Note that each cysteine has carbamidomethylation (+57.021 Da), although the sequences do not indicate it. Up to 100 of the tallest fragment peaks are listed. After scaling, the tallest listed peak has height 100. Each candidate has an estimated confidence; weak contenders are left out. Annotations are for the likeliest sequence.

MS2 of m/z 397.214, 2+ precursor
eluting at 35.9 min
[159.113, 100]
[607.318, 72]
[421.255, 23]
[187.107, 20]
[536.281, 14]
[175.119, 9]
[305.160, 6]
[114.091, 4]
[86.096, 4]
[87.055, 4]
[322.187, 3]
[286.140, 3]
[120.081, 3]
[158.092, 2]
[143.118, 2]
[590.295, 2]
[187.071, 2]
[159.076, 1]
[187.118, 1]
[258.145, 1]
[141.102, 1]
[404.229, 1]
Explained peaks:
120.081 → Imm-F
158.092 → y1-NH3
159.076 → AD-CO internal
159.113 → a2
175.119 → y1
187.071 → AD internal
187.107 → b2
258.145 → b3
286.140 → VAD internal
305.160 → y2-NH3
322.187 → y2
404.229 → y3-NH3
421.255 → y3
536.281 → y4
590.295 → y5-NH3
607.318 → y5
Putative peptide: SVADVFR
Confidence in the match: 0.98
Intensity explained: 94%
Backbone bonds with an ion: 5 of 6
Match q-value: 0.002
Measured neutral mass: 792.413 Da
Order taken from the database: S1-V2

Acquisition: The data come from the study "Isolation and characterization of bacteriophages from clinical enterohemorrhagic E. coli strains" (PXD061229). The sample: organism: Escherichia phage; strain: phi315; material: CsCl-purified phage particles; shiga toxin gene: absent. Proteins were proteolysed with trypsin. Tandem mass spectra were obtained on Orbitrap Fusion Lumos by means of HCD fragmentation.